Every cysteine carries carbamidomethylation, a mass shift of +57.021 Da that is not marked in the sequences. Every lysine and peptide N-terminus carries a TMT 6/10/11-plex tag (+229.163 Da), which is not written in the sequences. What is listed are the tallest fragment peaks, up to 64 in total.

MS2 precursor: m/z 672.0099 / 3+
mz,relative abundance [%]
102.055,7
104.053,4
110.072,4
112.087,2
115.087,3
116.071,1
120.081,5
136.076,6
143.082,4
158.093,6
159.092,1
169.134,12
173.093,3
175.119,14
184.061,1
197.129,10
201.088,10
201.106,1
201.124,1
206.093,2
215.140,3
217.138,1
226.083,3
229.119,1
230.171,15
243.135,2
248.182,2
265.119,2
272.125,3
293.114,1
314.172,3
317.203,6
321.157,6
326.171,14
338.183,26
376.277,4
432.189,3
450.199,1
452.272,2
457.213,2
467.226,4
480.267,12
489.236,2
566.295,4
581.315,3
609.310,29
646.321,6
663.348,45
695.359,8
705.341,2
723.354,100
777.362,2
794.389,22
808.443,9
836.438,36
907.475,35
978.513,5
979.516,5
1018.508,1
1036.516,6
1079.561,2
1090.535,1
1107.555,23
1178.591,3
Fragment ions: y(1) +R = 175.119; y(2) +Y = 338.183; y(3) +E = 467.226; y(4) +V = 566.295; y(5) +P = 663.348; y(6) +M = 794.389; y(8) +EI = 1036.516; y(10) +AA = 1178.591; b(1) +S = 317.203; b(2) +Y = 480.267; b(3) +E = 609.310; b(4) +N = 723.354; b(5) +L = 836.438; b(6) +A = 907.475; b(7) +A = 978.513; b(8) +E = 1107.555; y(1)-NH3 = 158.093; y(2)-NH3 = 321.157; y(3)-NH3 = 450.199; y(5)-NH3 = 646.321; y(6)-NH3 = 777.362; y(8)-H2O = 1018.508; b(4)-H2O = 705.341; b(8)-NH3 = 1090.535; a(2) = 452.272; a(3) = 581.315; a(4) = 695.359; a(5) = 808.443; a(8) = 1079.561; internal AA-CO = 115.087; internal AA = 143.082; internal PV-CO = 169.134; internal AE-CO = 173.093; internal PV = 197.129; internal AE = 201.088; internal VE-CO = 201.124; internal EI-CO = 215.140; internal VE = 229.119; internal EI = 243.135; internal YE-CO = 265.119; internal AAE = 272.125; internal YE = 293.114; internal AEI = 314.172; internal PVE = 326.171; internal MPVE = 457.213; internal PVEY = 489.236; immonium E = 102.055; immonium M = 104.053; immonium R-NH3 = 112.087; immonium Y = 136.076; tag ion = 230.171; b(7) isotope = 979.516
Match: SYENLAAEIMPVEYR
Chance of being right: 99%
PTMs: only the fixed ones; Formula: C87[13C]4H141N20[15N]O28S; Calculated monoisotopic mass: 2013.0080 Da; Matched intensity: 95%; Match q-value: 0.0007; Species: Homo sapiens; Observed mass: 2013.008 Da; Stretches of unproven order: none

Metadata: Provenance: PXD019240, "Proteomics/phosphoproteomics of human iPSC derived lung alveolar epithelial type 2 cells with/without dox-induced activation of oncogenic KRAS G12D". The sample under study is from Homo sapiens. Conditions of this sample: strain: iPSC line with NKX2-1 GFP and SFTPC tdTomato reporters; material: iPSC-derived alveolar epithelial type 2 cells; genotype: doxycycline-inducible KRAS G12D in AAVS1; extract: whole proteome; tmt mix: doxycycline vs vehicle. Proteolysis: trypsin. Tandem mass spectra were obtained on Q Exactive HF-X. Charge deconvolution was applied to those fragments whose charge was readable.